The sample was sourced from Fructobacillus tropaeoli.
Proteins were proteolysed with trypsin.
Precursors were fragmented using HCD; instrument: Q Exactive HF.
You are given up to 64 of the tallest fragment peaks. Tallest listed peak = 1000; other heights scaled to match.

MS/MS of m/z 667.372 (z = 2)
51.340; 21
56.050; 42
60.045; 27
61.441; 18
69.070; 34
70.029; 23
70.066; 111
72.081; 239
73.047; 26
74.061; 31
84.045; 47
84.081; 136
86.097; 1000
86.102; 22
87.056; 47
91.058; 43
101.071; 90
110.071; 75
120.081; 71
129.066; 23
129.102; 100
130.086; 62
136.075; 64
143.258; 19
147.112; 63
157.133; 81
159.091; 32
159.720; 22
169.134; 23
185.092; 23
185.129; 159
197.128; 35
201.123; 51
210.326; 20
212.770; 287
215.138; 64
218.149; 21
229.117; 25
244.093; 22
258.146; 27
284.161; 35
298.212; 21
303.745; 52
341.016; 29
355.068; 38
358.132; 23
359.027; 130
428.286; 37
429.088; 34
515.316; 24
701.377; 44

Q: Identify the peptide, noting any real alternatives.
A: IAITSFADSPLAK
Confidence: 99%

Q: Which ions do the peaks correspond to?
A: 86.097 is imm. L/I, 185.129 is b2, 84.081 is imm. K-NH3, 70.066 is imm. P, 129.102 is y1-H2O, 157.133 is a2, 120.081 is imm. F, 215.138 is int. IT, 147.112 is y1, 130.086 is y1-NH3, 201.123 is y2-NH3, 701.377 is y7, 428.286 is y4, 197.128 is int. IT-H2O, 74.061 is imm. T, 60.045 is imm. S, 515.316 is y5, 185.092 is int. SP, 298.212 is b3, 218.149 is y2

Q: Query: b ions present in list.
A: b2 and b3.

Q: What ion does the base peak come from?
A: The peak at m/z 86.097 is imm. L/I: the immonium ion of leucine or isoleucine.

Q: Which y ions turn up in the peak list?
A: y1, y2, y4, y5 and y7.

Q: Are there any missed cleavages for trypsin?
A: No site was missed.